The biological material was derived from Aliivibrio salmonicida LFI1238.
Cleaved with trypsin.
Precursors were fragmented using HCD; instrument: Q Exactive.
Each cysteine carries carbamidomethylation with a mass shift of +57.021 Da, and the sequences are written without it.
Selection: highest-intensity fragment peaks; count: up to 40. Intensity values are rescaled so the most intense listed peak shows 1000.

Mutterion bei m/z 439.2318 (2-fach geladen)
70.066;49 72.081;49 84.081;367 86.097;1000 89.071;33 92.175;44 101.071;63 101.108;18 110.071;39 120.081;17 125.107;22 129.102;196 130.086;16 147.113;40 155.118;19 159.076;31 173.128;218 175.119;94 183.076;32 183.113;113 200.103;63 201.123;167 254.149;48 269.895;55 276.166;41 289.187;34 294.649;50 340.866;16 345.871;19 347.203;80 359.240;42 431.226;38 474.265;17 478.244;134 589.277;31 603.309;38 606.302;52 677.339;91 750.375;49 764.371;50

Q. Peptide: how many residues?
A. It contains 8 residues.

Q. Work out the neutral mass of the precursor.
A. 876.449 Da, obtained as 2 × (m/z − 1.00728).

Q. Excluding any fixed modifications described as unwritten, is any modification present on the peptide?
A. No, none.

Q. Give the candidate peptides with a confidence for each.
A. LSAQMATR
Certainty: high
Could also be: -

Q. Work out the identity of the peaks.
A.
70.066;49[?] 72.081;49[?] 84.081;367[?] 86.097;1000[imm(L/I)] 89.071;33[?] 92.175;44[?] 101.071;63[imm(Q)] 101.108;18[?] 110.071;39[?] 120.081;17[?] 125.107;22[?] 129.102;196[?] 130.086;16[?] 147.113;40[?] 155.118;19[?] 159.076;31[internal-SA] 173.128;218[a2] 175.119;94[y1] 183.076;32[?] 183.113;113[b2-H2O] 200.103;63[internal-AQ] 201.123;167[b2] 254.149;48[b3-H2O] 269.895;55[?] 276.166;41[y2] 289.187;34[?] 294.649;50[y5-H2O^2+] 340.866;16[?] 345.871;19[?] 347.203;80[y3] 359.240;42[?] 431.226;38[?] 474.265;17[?] 478.244;134[y4] 589.277;31[y5-NH3] 603.309;38[?] 606.302;52[y5] 677.339;91[y6] 750.375;49[?] 764.371;50[y7]

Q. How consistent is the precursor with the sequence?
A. Theory gives m/z 439.2316; the error is then +0.4 ppm.